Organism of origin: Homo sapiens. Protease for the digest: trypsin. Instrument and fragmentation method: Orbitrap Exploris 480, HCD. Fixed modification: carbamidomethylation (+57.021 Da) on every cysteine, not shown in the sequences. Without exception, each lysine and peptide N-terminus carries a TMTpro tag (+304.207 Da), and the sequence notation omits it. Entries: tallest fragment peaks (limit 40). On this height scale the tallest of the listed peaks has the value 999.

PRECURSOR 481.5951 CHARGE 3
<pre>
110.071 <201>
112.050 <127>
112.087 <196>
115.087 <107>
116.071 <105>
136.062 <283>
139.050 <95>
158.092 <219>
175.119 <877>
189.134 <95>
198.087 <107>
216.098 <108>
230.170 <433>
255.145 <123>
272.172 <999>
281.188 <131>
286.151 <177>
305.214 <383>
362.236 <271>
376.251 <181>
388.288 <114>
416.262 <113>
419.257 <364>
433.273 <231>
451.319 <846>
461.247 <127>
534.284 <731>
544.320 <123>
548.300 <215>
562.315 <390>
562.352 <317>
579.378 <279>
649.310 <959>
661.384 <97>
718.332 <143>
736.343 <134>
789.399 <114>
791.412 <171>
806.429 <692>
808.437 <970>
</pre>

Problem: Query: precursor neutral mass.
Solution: From (m/z − 1.00728) × 3 we get 1441.763 Da.

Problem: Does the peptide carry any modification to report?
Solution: Modifications to report: none.

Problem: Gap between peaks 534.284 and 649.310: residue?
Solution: Observed 115.026, residue mass 115.027, matched to aspartate (D).

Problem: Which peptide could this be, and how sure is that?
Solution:
* GGDDSQQK (very high, 99%)

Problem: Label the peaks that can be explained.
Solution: 649.310 is b4; 451.319 is y1; 534.284 is b3; 305.214 is intact tag; 419.257 is b2; 562.352 is y2-NH3; 579.378 is y2; 362.236 is b1; 718.332 is b5-H2O; 736.343 is b5